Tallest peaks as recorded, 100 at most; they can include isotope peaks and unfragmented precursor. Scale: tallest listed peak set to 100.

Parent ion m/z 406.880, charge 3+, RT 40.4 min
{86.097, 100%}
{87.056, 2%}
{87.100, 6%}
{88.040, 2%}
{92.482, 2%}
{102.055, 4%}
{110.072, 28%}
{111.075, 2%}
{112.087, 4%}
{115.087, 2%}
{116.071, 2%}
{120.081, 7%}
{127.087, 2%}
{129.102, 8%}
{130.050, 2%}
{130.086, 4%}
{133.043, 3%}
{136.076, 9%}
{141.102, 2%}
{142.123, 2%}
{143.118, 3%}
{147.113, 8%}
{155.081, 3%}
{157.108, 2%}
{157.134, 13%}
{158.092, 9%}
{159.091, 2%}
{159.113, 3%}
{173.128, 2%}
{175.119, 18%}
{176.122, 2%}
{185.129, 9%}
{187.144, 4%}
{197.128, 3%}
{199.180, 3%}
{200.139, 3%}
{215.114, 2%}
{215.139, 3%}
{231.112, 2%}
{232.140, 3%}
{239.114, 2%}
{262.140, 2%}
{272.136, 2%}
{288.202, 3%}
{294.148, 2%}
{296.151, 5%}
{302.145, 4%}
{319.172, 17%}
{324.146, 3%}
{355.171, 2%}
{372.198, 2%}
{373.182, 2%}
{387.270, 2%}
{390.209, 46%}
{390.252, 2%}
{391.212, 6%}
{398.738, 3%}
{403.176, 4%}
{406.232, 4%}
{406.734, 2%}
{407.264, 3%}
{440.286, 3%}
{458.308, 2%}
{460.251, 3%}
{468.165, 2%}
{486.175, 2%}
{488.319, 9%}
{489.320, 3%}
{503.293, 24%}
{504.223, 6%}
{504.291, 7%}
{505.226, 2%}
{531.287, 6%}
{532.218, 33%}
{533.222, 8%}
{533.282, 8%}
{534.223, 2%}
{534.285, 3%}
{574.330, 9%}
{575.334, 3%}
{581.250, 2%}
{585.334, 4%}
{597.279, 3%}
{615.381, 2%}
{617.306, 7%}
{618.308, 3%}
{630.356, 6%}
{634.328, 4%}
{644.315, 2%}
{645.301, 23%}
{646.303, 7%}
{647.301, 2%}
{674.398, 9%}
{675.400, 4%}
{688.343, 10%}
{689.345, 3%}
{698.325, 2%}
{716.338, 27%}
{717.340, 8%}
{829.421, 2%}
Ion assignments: 175.119 [y1]; 232.140 [y2]; 319.172 [y3]; 390.209 [y4]; 503.293 [y5]; 574.330 [y6]; 272.136 [b2]; 403.176 [b3]; 532.218 [b4]; 645.301 [b5]; 716.338 [b6]; 829.421 [b7]; 157.108 [y1-H2O]; 158.092 [y1-NH3]; 215.114 [y2-NH3]; 302.145 [y3-NH3]; 372.198 [y4-H2O]; 373.182 [y4-NH3]; 698.325 [b6-H2O]; 504.223 [a4]; 617.306 [a5]; 688.343 [a6]; 157.134 [LA-CO internal]; 185.129 [LA internal]; 86.097 [immonium L/I]; 88.040 [immonium D]; 102.055 [immonium E]; 112.087 [immonium R-NH3]; 87.100 [immonium L/I iso1]; 176.122 [y1 iso1]; 391.212 [y4 iso1]; 505.226 [a4 iso1]; 533.222 [b4 iso1]; 534.223 [b4 iso2]; 575.334 [y6 iso1]; 618.308 [a5 iso1]; 646.303 [b5 iso1]; 647.301 [b5 iso2]; 689.345 [a6 iso1]; 717.340 [b6 iso1]
Top candidate: RDMELAIASGR
Posterior probability: 99%
Other candidates: none in contention
Modifications: none
Molecular formula: C49H87N17O17S
Calculated mass: 1217.6187 Da
Explained intensity: 66%
From protein: Delta-1-pyrroline-5-carboxylate synthase (LOC127350395, A0A8C4I922)
Organism: Dicentrarchus labrax
Residues the ladder does not order: R1-D2

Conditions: The sample comes from Dicentrarchus labrax. Conditions of this sample: material: liver; time: 85 days of feeding. The proteins underwent trypsin digestion. MS instrument: Q Exactive.